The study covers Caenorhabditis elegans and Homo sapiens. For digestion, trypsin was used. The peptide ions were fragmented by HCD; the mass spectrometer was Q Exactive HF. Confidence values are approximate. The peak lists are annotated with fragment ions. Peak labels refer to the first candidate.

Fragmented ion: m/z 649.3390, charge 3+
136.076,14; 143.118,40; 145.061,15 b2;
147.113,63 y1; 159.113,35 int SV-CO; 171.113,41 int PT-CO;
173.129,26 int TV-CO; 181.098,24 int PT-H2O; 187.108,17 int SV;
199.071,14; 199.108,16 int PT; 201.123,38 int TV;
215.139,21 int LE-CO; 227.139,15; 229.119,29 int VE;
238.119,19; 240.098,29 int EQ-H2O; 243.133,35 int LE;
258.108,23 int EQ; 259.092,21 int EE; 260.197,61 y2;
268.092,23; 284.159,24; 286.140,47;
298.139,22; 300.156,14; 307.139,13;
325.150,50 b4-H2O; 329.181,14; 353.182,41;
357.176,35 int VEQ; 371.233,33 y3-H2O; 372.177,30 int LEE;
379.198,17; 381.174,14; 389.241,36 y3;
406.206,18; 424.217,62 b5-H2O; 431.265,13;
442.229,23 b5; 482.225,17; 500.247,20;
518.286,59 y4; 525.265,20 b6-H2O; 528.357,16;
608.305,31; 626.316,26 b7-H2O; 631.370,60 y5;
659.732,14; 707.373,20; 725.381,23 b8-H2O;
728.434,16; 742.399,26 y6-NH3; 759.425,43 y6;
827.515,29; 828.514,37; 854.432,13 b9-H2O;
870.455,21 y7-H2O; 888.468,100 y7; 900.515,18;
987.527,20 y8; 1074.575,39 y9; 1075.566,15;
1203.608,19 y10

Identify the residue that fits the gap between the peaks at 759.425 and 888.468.
Delta = 129.043; match: glutamate (E) (residue mass 129.043).

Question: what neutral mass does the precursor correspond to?
1944.995 Da, the result of (m/z minus 1.00728) times 3.

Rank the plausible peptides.
SGPTVTTVESVEQLEELK (99%)